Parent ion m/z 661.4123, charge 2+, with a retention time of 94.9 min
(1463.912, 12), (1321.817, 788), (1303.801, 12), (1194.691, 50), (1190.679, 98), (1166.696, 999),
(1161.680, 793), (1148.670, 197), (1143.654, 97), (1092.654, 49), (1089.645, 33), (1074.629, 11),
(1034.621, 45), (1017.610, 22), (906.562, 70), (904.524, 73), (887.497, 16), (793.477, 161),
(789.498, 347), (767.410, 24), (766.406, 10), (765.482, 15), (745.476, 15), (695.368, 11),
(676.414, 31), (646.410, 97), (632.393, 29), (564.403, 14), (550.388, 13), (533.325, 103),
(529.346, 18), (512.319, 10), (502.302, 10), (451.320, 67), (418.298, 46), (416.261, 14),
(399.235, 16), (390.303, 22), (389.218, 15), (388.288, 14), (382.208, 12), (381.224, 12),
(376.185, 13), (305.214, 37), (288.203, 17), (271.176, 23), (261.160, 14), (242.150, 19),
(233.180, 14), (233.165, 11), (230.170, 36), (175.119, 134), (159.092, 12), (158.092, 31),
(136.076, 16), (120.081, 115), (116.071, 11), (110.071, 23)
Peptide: [+304.2071]-LDIFLQLR
Estimated probability: 0.99
Chemical formula: C56[13C]7H105N13[15N]2O15
Precursor error: +0.8 ppm
Bonds covered: 7 of 7
Source protein: Kalirin (Kalrn, P97924)
Taxon: Rattus norvegicus
Neutral mass: 1320.810 Da
Residues whose order the peaks leave open: none
Interpreted peaks: 120.081 = imm F; 158.092 = y1-NH3; 175.119 = y1; 271.176 = y2-NH3; 288.203 = y2; 305.214 = cleaved tag; 376.185 = int DIF; 389.218 = int FLQ; 390.303 = a1; 399.235 = y3-NH3; 416.261 = y3; 418.298 = b1; 502.302 = int IFLQ; 512.319 = y4-NH3; 529.346 = y4; 533.325 = b2; 646.410 = b3; 676.414 = y5; 765.482 = a4; 789.498 = y6; 793.477 = b4; 887.497 = y7-NH3; 904.524 = y7; 906.562 = b5; 1034.621 = b6; 1321.817 = prec

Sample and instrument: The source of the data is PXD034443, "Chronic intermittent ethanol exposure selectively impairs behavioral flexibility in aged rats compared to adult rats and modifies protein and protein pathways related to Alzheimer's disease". The sample material stems from Rattus norvegicus. Experimental condition: material: hippocampus; time: young adult (8 weeks old at start); tmt mix: ethanol gavage and water gavage rats; fraction: 23. The proteins were cleaved with trypsin. The experiment used Q Exactive HF as its mass spectrometer.